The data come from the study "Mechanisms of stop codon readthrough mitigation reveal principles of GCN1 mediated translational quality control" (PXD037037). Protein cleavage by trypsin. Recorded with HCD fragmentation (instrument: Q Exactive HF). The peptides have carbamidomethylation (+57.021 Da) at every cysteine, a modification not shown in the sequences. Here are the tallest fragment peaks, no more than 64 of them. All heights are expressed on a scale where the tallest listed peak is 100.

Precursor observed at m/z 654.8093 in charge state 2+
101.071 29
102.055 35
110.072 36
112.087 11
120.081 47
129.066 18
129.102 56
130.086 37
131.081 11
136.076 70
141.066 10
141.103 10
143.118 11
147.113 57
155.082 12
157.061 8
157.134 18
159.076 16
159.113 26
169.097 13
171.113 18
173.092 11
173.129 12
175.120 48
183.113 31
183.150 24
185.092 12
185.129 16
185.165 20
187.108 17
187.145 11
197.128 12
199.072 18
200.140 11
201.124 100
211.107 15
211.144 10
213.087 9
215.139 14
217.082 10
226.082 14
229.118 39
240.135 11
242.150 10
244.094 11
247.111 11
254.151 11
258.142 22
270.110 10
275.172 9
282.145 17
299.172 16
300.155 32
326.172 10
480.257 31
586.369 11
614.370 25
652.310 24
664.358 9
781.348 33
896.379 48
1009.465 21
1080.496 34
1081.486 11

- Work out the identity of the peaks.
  {"y1 +R": 175.120, "y4 +GTF": 480.257, "y6 +GD": 652.310, "y7 +E": 781.348, "y8 +D": 896.379, "y9 +L": 1009.465, "y10 +A": 1080.496, "b2 +EV": 229.118, "b3 +A": 300.155, "b2-H2O": 211.107, "b3-H2O": 282.145, "a1": 102.055, "a2": 201.124, "immonium R-NH3": 112.087, "immonium F": 120.081}

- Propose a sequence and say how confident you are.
  1) EVALDEGDGTFR, 0.99

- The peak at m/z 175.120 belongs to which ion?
  m/z 175.120 is labelled y1, which refers to the last residue (R), charge 1+.